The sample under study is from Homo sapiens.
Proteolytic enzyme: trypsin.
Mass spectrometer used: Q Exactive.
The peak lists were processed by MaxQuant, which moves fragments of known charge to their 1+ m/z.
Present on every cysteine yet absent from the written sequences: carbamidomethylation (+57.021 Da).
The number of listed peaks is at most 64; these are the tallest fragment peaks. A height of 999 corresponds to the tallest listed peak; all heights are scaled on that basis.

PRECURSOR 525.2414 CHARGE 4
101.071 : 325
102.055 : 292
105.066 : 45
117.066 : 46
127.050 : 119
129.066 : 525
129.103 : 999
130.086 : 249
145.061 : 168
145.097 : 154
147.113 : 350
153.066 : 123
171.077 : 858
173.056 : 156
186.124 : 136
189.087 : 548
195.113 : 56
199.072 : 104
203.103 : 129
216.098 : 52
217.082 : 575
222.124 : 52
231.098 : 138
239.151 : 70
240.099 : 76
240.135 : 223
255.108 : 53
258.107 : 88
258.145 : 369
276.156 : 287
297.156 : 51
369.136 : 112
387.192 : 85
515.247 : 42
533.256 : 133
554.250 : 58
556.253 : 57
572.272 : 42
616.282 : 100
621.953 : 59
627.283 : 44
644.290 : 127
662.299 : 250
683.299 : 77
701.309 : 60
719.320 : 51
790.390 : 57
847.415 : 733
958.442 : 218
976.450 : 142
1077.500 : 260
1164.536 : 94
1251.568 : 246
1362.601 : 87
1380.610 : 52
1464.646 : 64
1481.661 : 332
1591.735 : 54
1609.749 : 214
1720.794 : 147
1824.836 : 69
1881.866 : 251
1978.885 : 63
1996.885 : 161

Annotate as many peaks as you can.
129.103 is y1-H2O; 847.415 is y7; 217.082 is b2; 189.087 is a2; 258.145 is y2-H2O; 147.113 is y1; 1481.661 is y13; 101.071 is immonium Q; 102.055 is immonium E; 276.156 is y2; 1077.500 is y9; 1881.866 is y17; 662.299 is y5; 130.086 is y1-NH3; 1251.568 is y11; 958.442 is y8-H2O; 1609.749 is y14; 145.061 is int GS; 1996.885 is y18; 173.056 is int DG; 1720.794 is y15-NH3; 976.450 is y8; 231.098 is int TE; 186.124 is int GK; 533.256 is y4; 203.103 is y3++; 644.290 is y5-H2O; 127.050 is int GS-H2O; 199.072 is b2-H2O; 1164.536 is y10; 258.107 is int EQ; 1362.601 is y12-H2O; 387.192 is y3-H2O; 240.099 is int EQ-H2O; 1824.836 is y16; 1464.646 is y13-NH3; 1978.885 is y18-H2O; 701.309 is b7-NH3; 790.390 is y6; 1591.735 is y14-H2O; 1380.610 is y12; 216.098 is int SQ; 117.066 is int GS-CO; 515.247 is y4-H2O

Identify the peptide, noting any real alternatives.
TDGSQKTESSTEGKEQEEK, firm

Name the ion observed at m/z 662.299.
The peak at m/z 662.299 is y5: the last 5 residues (EQEEK), charge 1+.

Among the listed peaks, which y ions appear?
y1, y2, y3, y4, y5, y6, y7, y8, y9, y10, y11, y12, y13, y14, y16, y17 and y18.

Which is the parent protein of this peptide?
Matrin-3 (MATR3, P43243), residues 612 to 630.